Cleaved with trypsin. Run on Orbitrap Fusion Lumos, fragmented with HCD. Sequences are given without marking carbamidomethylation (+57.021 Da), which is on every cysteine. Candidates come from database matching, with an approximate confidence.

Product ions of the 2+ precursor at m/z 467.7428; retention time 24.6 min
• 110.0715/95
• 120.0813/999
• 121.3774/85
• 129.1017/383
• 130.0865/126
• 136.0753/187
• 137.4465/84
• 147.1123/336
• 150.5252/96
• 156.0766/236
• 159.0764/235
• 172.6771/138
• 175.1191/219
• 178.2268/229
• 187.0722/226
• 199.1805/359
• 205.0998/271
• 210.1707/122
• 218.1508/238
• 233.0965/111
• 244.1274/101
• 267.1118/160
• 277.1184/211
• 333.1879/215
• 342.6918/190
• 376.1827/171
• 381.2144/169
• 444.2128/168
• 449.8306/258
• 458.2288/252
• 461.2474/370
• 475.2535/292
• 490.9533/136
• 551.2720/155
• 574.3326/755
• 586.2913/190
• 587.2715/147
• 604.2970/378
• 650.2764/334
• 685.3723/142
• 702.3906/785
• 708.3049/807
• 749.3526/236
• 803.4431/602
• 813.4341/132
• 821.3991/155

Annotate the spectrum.
175.12  y1
205.10  a2
233.10  b2
333.19  y3
342.69  y6-H2O(2+)
461.25  y4
574.33  y5
702.39  y6
803.44  y7

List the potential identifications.
MTQLQGTR
Chance of being right: 99%

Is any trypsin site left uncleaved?
No missed cleavages.

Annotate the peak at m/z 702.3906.
It is y6 at m/z 702.3906: the last 6 residues (QLQGTR), charge 1+.